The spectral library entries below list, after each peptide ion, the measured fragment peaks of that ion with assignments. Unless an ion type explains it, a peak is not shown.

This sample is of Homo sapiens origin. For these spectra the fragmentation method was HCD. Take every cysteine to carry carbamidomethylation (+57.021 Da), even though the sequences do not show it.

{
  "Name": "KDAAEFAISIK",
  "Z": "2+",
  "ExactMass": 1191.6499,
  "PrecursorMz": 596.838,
  "ions": [[120.082, 121, "F immonium"], [129.104, 999, "y1-H2O"], [130.087, 188, "y1-NH3"], [147.114, 395, "y1"], [173.130, 91, "int IS-CO"], [201.125, 125, "int IS"], [226.121, 280, "b2-H2O"], [227.105, 108, "b2-NH3"], [244.131, 157, "b2"], [260.199, 132, "y2"], [315.169, 106, "b3"], [347.232, 329, "y3"], [460.316, 132, "y4"], [587.833, 96, "precursor-H2O 2+"], [588.325, 308, "precursor-NH3 2+"], [678.424, 187, "y6"], [733.359, 177, "b7"], [807.468, 182, "y7"], [846.444, 130, "b8"], [878.505, 213, "y8"], [915.465, 119, "b9-H2O"], [933.478, 160, "b9"], [949.543, 389, "y9"], [1046.562, 98, "b10"], [1064.572, 647, "y10"]]
}
Reliability: 99%

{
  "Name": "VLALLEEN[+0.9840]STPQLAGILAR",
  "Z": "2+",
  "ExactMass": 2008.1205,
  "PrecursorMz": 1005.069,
  "ions": [[175.119, 105, "y1"], [185.165, 123, "a2"], [213.160, 245, "b2"], [246.156, 63, "y2"], [284.197, 527, "b3"], [298.211, 156, "int LAL"], [359.241, 134, "y3"], [369.285, 116, "a4"], [397.281, 236, "b4"], [411.296, 71, "int LALL"], [427.254, 92, "int ALLE"], [482.370, 64, "a5"], [510.365, 77, "b5"], [529.351, 197, "y5"], [600.380, 173, "y6"], [883.479, 76, "b8"], [938.578, 999, "y9"], [1039.626, 181, "y10"], [1126.655, 299, "y11"], [1241.686, 316, "y12"], [1370.726, 426, "y13"], [1481.770, 72, "y14-H2O"], [1499.770, 497, "y14"], [1612.849, 286, "y15"]]
}
Reliability: 99%

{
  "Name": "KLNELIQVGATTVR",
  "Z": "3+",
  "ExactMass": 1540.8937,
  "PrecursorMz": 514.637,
  "ions": [[129.066, 39, "int GA"], [175.118, 74, "y1"], [242.149, 54, "int IQ"], [274.186, 34, "y2"], [293.668, 46, "y6-H2O 2+"], [356.225, 59, "b3"], [357.176, 75, "int LNE"], [375.235, 69, "y3"], [407.231, 79, "y8-H2O 2+"], [470.257, 68, "int LNEL"], [476.282, 221, "y4"], [485.271, 92, "b4"], [547.318, 191, "y5"], [570.359, 34, "a5"], [580.344, 35, "b5-H2O"], [581.333, 63, "b5-NH3"], [586.327, 78, "y6-H2O"], [598.355, 385, "b5"], [604.339, 999, "y6"], [683.447, 67, "a6"], [703.408, 485, "y7"], [711.438, 361, "b6"], [814.440, 83, "y8-NH3"], [821.489, 34, "b7-H2O"], [822.477, 51, "b7-NH3"], [831.467, 104, "y8"], [839.496, 227, "b7"]]
}
Reliability: 99%

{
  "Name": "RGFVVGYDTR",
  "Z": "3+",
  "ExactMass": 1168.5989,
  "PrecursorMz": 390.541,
  "ions": [[120.082, 33, "F immonium"], [136.076, 230, "Y immonium"], [175.119, 108, "y1"], [193.098, 139, "int GY-CO"], [221.093, 25, "int GY"], [259.141, 33, "y2-NH3"], [276.167, 892, "y2"], [333.203, 75, "a3"], [361.200, 307, "b3"], [373.183, 22, "y3-H2O"], [374.165, 22, "y3-NH3"], [432.273, 560, "a4"], [460.268, 999, "b4"], [531.341, 96, "a5"], [554.259, 82, "y4"], [559.339, 65, "b5"], [588.361, 19, "a6"], [611.280, 698, "y5"], [616.357, 110, "b6"], [710.347, 82, "y6"]]
}
Reliability: 99%

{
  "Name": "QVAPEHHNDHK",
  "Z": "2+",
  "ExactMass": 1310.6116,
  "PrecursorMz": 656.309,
  "ions": [[101.072, 201, "a1"], [110.071, 999, "H immonium"], [129.102, 609, "y1-H2O"], [130.087, 315, "y1-NH3"], [147.113, 551, "y1"], [200.139, 750, "a2"], [210.124, 228, "b2-H2O"], [228.134, 416, "b2"], [266.162, 295, "y2-H2O"], [281.161, 320, "b3-H2O"], [284.172, 606, "y2"], [299.172, 211, "b3"], [498.226, 185, "y8-H2O 2+"], [504.196, 174, "int HHND"], [507.230, 470, "y8 2+"], [513.239, 90, "y4"], [542.749, 311, "y9 2+"], [574.261, 106, "b10-H2O 2+"], [632.290, 87, "y5-H2O"], [645.302, 94, "b6-NH3"], [647.305, 540, "precursor-H2O 2+"], [647.802, 944, "precursor-NH3 2+"], [650.302, 327, "y5"], [787.363, 309, "y6"], [995.438, 253, "y8-H2O"], [1010.438, 110, "b9-H2O"], [1011.432, 355, "b9-NH3"], [1013.457, 615, "y8"], [1066.486, 152, "y9-H2O"], [1084.501, 387, "y9"]]
}
Reliability: 90%

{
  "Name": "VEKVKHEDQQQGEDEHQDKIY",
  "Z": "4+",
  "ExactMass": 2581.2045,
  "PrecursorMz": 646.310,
  "ions": [[182.081, 999, "y1"], [201.124, 898, "a2"], [229.118, 536, "b2"], [295.166, 335, "y2"], [357.212, 179, "b3"], [456.282, 273, "b4"], [457.721, 241, "y7-H2O 2+"], [466.729, 374, "y7 2+"], [483.258, 289, "b8 2+"], [611.321, 233, "b10 2+"], [617.280, 328, "y10 2+"], [642.055, 280, "precursor-NH3 4+"], [642.304, 395, "precursor-NH3 4+ isotope"], [675.347, 278, "b11 2+"], [742.677, 196, "y18 3+"], [763.359, 716, "b19 3+"], [785.375, 497, "y19 3+"], [801.054, 195, "b20 3+"], [825.887, 369, "b14 2+"], [1233.548, 206, "y10"]]
}
Reliability: 98%